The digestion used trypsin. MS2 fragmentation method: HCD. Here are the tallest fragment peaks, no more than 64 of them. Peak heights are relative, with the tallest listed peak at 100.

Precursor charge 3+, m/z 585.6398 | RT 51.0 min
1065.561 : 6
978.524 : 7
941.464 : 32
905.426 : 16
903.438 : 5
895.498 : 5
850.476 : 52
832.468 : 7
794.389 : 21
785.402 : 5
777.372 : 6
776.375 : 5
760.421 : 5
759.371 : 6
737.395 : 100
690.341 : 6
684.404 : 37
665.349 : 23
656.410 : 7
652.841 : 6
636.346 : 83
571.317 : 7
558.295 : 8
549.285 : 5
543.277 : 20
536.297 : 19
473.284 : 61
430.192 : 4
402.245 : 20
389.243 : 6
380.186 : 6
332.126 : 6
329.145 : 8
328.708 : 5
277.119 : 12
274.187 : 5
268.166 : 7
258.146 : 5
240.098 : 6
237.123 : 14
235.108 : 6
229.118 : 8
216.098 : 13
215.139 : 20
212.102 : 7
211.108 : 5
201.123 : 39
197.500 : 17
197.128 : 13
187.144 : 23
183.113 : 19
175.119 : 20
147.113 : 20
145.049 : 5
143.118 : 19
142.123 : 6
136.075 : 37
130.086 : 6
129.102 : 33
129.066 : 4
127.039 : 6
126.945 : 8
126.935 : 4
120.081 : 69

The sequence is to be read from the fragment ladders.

The precursor, m/z 585.6398 with charge state 3+, has neutral mass 1753.898 Da.

From a start of water plus a proton (19.018), the y ions read from the C-terminal end:
y1 175.119: +156.101 = R
y2 274.187: +99.068 = V
y3 402.245: +128.058 = Q
y4 473.284: +71.039 = A
y5 636.346: +163.062 = Y
y6 737.395: +101.049 = T
y7 850.476: +113.081 = L/I
y8 978.524: +128.048 = Q
y9 1065.561: +87.037 = S
Mass difference, last y ion to MH+: 689.34 = a gap, not read here

b series, N-terminal end first, starting from the mass of a proton (1.007):
b2 215.139: +214.132 = perhaps L/I + T (order unknown)
b? 543.277: +328.138 = a gap, not read here
b? 690.341: +147.064 = F
b? 777.372: +87.031 = S
b? 905.426: +128.054 = Q

Reading, N- to C-terminus: [214.132][328.138]FSQLTYAQVR (unresolved stretches are given as masses). Mass does not tell L from I, so L stands for either.

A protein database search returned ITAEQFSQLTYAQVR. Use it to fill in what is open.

Gap 214.132 -> IT (214.132)
Gap 328.138 -> AEQ (328.138)
The peptide's calculated mass is 1753.900 Da.

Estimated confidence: very strong
Labelled peaks: 120.081 -> imm F; 136.075 -> imm Y; 175.119 -> y1; 187.144 -> a2; 197.128 -> b2-H2O; 215.139 -> b2; 216.098 -> int. SQ; 235.108 -> int. FS; 268.166 -> b3-H2O; 274.187 -> y2; 329.145 -> int. AEQ; 402.245 -> y3; 430.192 -> int. TAEQ; 473.284 -> y4; 543.277 -> b5; 636.346 -> y5; 690.341 -> b6; 737.395 -> y6; 759.371 -> b7-H2O; 777.372 -> b7; 832.468 -> y7-H2O; 850.476 -> y7; 905.426 -> b8; 978.524 -> y8; 1065.561 -> y9